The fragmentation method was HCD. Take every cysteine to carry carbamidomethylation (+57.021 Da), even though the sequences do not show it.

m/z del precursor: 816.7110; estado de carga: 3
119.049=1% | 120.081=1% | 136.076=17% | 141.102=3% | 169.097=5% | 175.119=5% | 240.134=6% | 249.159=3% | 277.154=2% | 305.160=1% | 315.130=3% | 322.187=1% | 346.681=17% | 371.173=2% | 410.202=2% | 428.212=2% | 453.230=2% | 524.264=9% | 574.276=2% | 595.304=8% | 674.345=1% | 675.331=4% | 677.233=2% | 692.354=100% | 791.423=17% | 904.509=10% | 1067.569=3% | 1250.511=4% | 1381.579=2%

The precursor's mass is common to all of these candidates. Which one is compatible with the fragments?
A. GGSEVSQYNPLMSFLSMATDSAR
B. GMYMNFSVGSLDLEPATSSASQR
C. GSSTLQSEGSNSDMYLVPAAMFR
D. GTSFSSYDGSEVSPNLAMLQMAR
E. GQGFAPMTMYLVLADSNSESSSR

C, i.e. GSSTLQSEGSNSDMYLVPAAMFR.

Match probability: 99%
Assignments: 120.081 imm(F), 136.076 imm(Y), 141.102 int PA-CO, 169.097 int PA, 175.119 y1+, 240.134 int PAA, 249.159 int YL-CO, 277.154 int YL, 305.160 y2-NH3+, 315.130 b4-H2O+, 322.187 y2+, 346.681 y6++, 371.173 int PAAM, 428.212 b5-H2O+, 453.230 y3+, 524.264 y4+, 595.304 y5+, 675.331 y6-NH3+, 692.354 y6+, 791.423 y7+, 904.509 y8+, 1067.569 y9+, 1250.511 b13+